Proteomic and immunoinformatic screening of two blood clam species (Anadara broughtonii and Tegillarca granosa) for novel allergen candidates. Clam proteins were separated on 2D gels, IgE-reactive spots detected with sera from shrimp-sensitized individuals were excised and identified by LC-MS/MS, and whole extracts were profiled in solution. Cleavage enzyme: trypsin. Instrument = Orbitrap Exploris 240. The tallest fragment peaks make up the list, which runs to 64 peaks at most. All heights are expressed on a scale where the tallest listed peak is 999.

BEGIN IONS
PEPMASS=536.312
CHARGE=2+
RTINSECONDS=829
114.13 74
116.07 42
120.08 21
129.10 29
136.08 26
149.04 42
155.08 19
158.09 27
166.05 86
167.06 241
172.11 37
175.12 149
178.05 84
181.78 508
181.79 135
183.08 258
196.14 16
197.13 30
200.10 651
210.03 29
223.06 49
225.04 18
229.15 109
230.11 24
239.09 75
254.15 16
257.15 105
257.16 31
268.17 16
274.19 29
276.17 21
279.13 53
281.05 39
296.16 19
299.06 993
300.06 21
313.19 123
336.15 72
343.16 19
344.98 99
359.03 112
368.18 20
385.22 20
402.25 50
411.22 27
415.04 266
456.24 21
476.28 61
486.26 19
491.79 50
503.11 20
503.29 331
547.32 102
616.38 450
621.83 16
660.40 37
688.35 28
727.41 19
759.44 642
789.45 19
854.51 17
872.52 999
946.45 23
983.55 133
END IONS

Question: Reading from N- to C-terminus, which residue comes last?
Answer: R, that is, arginine.

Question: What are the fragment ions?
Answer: {"y1": 175.12, "y2": 274.19, "y3": 402.25, "y4": 503.29, "y5": 616.38, "y6": 759.44, "y7": 872.52, "b2": 200.10, "b3": 313.19, "b4": 456.24, "y1-NH3": 158.09, "y2-NH3": 257.16, "y3-NH3": 385.22, "y4-NH3": 486.26, "y7-H2O": 854.51, "y8-NH3": 983.55, "y8-H2O(2+)": 491.79, "b2-NH3": 183.08, "b3-NH3": 296.16, "a2": 172.11, "LE[Methyl]-CO internal": 229.15, "TQ internal": 230.11, "LE[Methyl] internal": 257.15}

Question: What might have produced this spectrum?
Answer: AQLE[Methyl]LTQVR
Certainty: 90%

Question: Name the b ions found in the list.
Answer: b2, b3 and b4.